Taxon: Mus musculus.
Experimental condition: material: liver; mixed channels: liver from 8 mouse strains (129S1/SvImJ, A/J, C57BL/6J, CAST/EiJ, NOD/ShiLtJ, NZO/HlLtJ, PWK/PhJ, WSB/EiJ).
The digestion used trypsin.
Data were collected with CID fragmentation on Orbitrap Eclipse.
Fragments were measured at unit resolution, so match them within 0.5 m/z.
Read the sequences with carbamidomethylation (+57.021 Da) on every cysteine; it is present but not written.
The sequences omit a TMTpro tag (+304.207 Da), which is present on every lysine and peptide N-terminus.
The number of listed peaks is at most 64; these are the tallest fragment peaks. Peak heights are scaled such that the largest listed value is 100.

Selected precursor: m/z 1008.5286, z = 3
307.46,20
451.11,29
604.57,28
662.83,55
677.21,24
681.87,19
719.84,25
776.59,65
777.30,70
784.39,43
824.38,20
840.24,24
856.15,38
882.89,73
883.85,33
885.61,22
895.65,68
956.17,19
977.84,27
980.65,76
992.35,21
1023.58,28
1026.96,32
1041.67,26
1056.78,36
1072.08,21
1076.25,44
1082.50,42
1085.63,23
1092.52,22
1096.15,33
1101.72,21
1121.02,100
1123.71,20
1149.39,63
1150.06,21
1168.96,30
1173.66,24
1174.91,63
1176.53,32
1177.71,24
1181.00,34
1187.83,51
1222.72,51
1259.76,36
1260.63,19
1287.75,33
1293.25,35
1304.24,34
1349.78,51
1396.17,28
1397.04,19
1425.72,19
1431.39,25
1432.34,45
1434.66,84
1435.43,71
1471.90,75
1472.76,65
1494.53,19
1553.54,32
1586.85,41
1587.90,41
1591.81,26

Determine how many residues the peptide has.
Residues: 22.

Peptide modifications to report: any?
No.

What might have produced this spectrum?
LSGDWNPLHIDPDFASVAGFEK
Chance of being right: 99%

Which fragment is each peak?
b18²⁺ 1121.02; y11 1471.90; b13²⁺ 882.89; b11²⁺ 777.30; y11+i 1472.76; b19²⁺ 1149.39; b9²⁺ 662.83; b20²⁺ 1222.72; b8 1187.83; b17-H2O²⁺ 1076.25; y4 784.39; y12 1586.85; y12+i 1587.90; y9 1259.76; y7-H2O 1023.58; y7 1041.67; b10²⁺ 719.84; b4 or y16-H2O³⁺ 677.21; b15²⁺ 992.35; y17-H2O²⁺ 1072.08; y9+i 1260.63

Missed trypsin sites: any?
None present.

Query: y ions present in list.
y4, y7, y9, y11 and y12.

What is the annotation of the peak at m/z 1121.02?
For m/z 1121.02, the assignment is b18²⁺: the first 18 residues (LSGDWNPLHIDPDFASVA), charge 2+.

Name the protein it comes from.
Peroxisomal multifunctional enzyme type 2 (Hsd17b4, P51660), residues 506 to 527.